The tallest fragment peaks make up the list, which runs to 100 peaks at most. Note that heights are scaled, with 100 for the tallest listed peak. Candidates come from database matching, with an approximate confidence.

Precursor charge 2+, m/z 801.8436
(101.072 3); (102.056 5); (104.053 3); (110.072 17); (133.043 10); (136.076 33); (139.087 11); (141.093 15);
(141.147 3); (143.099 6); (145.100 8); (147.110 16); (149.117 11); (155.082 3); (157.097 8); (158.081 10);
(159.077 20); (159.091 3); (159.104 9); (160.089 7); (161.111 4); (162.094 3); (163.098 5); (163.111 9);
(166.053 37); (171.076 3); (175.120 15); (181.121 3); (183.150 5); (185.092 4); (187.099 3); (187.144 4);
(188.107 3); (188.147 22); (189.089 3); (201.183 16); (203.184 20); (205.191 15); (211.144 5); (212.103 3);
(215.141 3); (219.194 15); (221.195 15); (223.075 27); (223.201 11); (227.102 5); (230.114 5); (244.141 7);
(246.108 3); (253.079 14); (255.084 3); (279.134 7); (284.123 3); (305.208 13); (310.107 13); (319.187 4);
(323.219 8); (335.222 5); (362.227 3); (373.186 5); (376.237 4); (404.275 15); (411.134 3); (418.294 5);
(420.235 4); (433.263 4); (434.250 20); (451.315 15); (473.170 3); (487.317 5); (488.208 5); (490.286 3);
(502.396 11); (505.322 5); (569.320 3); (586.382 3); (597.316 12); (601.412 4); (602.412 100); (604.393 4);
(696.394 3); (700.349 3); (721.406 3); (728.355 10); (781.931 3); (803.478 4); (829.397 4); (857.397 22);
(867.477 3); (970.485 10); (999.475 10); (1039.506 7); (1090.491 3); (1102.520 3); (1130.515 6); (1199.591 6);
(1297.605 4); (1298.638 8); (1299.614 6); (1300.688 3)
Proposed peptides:
* (+304.21)-EYMELC(+57.02)YSGM(+15.99) - 99%
Formula: C61[13C]7H103N14[15N]O23S3; Calculated mass: 1601.6719 Da; Bonds covered: 9 of 9; Neutral mass: 1601.673 Da
Peak assignments:
- imm E, 102.056
- imm M, 104.053
- imm C(cam), 133.043
- imm Y, 136.076
- y2-CH4SO, 159.077
- y1, 166.053
- y2, 223.075
- y3-CH4SO, 246.108
- y3, 310.107
- internal C(+57.02)YS, 411.134
- b1, 434.250
- y4, 473.170
- a2, 569.320
- b2, 597.316
- b3, 728.355
- b4, 857.397
- b5, 970.485
- a6, 1102.520
- b6, 1130.515

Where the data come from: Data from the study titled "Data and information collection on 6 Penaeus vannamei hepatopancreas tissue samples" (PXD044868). The sample derives from Penaeus vannamei. Recorded for this sample: material: hepatopancreas; treatment: white spot syndrome virus infection; time: 12 h post infection. Proteins were cut into peptides with trypsin. The data come from Q Exactive HF.